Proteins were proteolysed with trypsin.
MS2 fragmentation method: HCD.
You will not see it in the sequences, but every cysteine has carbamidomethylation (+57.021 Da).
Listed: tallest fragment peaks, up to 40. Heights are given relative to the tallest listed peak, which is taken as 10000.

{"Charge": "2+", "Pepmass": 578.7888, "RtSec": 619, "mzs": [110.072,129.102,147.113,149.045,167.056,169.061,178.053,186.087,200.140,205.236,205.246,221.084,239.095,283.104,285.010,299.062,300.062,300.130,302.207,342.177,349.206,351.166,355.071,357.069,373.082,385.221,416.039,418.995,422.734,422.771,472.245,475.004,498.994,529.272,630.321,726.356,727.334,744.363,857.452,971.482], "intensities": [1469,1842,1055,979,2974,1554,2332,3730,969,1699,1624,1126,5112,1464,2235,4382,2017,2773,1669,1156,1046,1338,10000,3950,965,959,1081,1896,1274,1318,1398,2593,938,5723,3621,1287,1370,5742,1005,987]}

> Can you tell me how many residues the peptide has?
A total of 11 residues.

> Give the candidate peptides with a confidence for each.
ANNLNTPNNGK - almost certain, 99%

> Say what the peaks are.
- y1-H2O, 129.102
- y1, 147.113
- b2-NH3, 169.061
- b2, 186.087
- b3-NH3, 283.104
- b3, 300.130
- internal NNL, 342.177
- y5, 529.272
- y6, 630.321
- y7-H2O, 726.356
- y7-NH3, 727.334
- y7, 744.363
- y8, 857.452
- y9, 971.482

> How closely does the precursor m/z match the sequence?
Calculated m/z: 578.7889; error: -0.2 ppm.

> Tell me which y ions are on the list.
y1, y5, y6, y7, y8 and y9.

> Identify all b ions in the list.
b2 and b3.